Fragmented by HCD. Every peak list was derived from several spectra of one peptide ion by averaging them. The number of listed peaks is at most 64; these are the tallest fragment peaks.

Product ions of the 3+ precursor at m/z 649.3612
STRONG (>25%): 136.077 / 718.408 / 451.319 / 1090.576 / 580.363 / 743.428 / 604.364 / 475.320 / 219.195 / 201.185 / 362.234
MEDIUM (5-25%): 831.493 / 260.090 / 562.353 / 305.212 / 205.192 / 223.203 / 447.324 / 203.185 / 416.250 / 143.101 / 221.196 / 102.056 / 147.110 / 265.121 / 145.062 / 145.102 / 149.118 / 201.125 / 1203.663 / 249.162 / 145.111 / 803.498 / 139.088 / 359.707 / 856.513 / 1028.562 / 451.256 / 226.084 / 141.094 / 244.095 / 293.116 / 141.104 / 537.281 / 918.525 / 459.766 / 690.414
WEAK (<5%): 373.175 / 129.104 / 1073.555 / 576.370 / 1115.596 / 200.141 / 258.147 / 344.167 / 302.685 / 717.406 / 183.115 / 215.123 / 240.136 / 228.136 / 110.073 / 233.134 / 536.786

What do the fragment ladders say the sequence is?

A neutral mass of 1945.062 Da follows from the precursor at m/z 649.3612 with charge 3+.

We read the y series from the C-terminus, starting from water plus a proton (19.018):
y1 451.319: +432.301 = K(+304.21)
y2 580.363: +129.044 = E
y3 743.428: +163.065 = Y
y4 856.513: +113.085 = L/I
y6 1028.562: +172.049 = a gap (could be D + G, in either order)
y7 1115.596: +87.034 = S
From: last y ion; to: whole peptide (MH+); difference: 830.47 = a stretch of undetermined residues

b series, read from the N-terminus, starting from a proton (1.007):
b1 362.234: +361.227 = G with the terminal +304.21
b2 475.320: +113.086 = L/I
b3 604.364: +129.044 = E
b4 718.408: +114.044 = N
b5 831.493: +113.085 = L/I
b6 918.525: +87.032 = S
b8 1090.576: +172.051 = a gap (could be D + G, in either order)
b9 1203.663: +113.087 = L/I
Going from the last b ion to the whole peptide (MH+ minus water): 724.40 = a stretch of undetermined residues

So far the sequence reads (+304.21)-GLENLS[172.051 Da]LYEK(+304.21), with masses in place of the unread parts. Mass does not tell L from I, so L stands for either.

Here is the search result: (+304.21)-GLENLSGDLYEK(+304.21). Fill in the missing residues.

GD accounts for the 172.051 gap (calc. 172.048).
Peptide mass: 1945.062 Da (calculated).

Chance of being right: 99%
Assignments: 451.32 y1, 580.36 y2, 743.43 y3, 856.51 y4, 1028.56 y6, 1115.60 y7, 362.23 b1, 475.32 b2, 604.36 b3, 718.41 b4, 831.49 b5, 918.53 b6, 1090.58 b8, 1203.66 b9, 562.35 y2-H2O, 1073.56 b8-NH3, 447.32 a2, 576.37 a3, 690.41 a4, 803.50 a5, 145.06 SG internal, 183.12 LS-H2O internal, 200.14 NL-CO internal, 201.13 LS internal, 226.08 EN-H2O internal, 228.14 NL internal, 240.14 LSG-H2O internal, 244.10 EN internal, 258.15 LSG internal, 260.09 SGD internal, 265.12 YE-CO internal, 293.12 YE internal, 373.18 LSGD internal, 102.06 imm. E, 136.08 imm. Y, 305.21 intact tag